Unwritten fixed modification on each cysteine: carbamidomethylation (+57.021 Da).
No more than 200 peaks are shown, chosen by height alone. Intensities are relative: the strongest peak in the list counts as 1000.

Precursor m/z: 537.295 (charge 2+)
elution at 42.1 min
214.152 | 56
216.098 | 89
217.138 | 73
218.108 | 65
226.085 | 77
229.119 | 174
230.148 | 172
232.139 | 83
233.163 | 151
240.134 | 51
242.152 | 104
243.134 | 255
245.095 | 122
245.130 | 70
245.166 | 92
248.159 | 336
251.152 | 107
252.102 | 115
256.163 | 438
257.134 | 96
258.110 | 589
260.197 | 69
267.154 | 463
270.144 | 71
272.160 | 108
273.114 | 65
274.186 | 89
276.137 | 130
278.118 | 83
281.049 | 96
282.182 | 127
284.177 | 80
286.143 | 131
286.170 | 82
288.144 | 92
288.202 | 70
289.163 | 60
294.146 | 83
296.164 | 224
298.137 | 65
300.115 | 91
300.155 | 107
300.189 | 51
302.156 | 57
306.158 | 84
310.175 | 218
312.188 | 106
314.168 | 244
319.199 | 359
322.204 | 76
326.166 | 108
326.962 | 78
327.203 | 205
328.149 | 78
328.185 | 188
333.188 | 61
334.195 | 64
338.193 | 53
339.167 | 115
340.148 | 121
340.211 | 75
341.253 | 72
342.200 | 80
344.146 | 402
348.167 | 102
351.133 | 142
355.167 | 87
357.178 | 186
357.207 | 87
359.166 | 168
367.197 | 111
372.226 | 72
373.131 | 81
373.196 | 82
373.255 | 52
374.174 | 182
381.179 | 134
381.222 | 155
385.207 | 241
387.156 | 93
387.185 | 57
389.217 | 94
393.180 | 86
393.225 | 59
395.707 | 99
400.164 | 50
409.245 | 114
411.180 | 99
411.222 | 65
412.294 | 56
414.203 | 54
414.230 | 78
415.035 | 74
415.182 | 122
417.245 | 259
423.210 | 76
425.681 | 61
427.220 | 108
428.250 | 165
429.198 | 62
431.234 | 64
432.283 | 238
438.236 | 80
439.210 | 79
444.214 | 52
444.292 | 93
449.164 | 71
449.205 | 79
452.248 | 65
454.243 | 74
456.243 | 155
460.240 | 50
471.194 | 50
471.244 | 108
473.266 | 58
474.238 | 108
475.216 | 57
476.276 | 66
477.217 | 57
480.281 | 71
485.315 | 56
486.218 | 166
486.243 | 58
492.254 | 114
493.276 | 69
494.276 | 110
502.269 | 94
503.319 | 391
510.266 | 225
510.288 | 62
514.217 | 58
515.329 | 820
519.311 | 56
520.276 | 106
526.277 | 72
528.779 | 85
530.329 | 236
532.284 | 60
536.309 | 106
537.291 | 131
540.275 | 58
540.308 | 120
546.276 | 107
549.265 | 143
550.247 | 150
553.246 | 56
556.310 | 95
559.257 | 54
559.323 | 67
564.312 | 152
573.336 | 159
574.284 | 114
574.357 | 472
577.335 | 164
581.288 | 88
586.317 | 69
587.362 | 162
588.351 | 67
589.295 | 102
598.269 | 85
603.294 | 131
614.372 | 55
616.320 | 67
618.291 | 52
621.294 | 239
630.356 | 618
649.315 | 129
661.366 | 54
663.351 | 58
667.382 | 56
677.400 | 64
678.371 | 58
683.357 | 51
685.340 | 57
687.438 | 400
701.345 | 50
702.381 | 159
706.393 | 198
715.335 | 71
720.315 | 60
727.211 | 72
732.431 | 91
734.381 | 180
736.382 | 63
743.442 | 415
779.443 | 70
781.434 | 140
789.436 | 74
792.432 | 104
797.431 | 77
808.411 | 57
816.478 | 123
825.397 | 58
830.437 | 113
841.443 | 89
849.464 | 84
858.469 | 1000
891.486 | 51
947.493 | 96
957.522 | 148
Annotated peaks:
mz,ion
230.148,y2-H2O
248.159,y2
258.110,b3
319.199,y3
387.156,b4
432.283,y4
485.315,y5-H2O
503.319,y5
528.779,prec-NH3^2+
574.357,y6
687.438,y7
808.411,b9-H2O
816.478,y8
Likeliest peptide: DAAEIAALATK
Estimated confidence: 99%
Competing matches: nothing close
Calculated mass: 1072.5764 Da
Share of listed intensity explained: 13%
Bonds covered: 7 of 10
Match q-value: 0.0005
Neutral mass: 1072.575 Da
Order not shown by the fragments: D1-A3, T10-K11

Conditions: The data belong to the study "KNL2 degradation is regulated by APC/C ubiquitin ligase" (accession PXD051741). Derived from Arabidopsis thaliana. Sample details: extract: IgG bead affinity purification, in-gel tryptic digest. For digestion, trypsin was used. The instrument was maXis.